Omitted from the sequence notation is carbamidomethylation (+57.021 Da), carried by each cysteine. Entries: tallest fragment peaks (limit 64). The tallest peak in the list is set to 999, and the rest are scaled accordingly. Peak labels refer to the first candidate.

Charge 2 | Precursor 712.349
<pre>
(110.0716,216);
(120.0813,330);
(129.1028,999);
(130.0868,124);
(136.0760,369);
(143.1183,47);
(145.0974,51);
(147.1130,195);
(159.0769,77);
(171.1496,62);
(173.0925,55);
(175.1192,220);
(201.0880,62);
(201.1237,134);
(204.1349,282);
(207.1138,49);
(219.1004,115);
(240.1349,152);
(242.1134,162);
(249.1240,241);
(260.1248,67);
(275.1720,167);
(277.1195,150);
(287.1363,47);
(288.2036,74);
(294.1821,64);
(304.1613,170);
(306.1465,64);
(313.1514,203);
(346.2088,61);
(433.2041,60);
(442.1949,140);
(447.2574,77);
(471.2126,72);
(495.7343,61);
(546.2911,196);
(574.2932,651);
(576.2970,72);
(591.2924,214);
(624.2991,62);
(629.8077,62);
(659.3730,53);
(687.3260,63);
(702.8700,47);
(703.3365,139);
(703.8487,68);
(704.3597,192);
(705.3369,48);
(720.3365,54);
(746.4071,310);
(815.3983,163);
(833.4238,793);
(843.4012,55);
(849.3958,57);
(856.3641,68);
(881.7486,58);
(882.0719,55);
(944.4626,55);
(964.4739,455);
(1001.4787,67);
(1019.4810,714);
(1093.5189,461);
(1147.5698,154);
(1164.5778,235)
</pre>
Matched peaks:
imm(F): 120.08
y1-H2O: 129.10
y1-NH3: 130.09
y1: 147.11
y2: 204.13
a2: 249.12
y3: 275.17
b2: 277.12
y4: 346.21
y5: 447.26
y10 2+: 574.29
y6: 576.30
b4: 591.29
y11-H2O 2+: 629.81
y7-NH3: 687.33
precursor-H2O 2+: 703.34
y7: 704.36
b5: 720.34
y8-H2O: 815.40
y9-H2O: 1001.48
y9: 1019.48
y10: 1147.57
Peptide call: FEKWEQETAAGK, probability 99%
Formula: C64H94N16O21
Backbone bonds with an ion: 10 of 11
Measured neutral mass: 1422.683 Da
Residues whose order the peaks leave open: F1-E2

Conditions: organism=Homo sapiens. Ion dissociation was performed by HCD.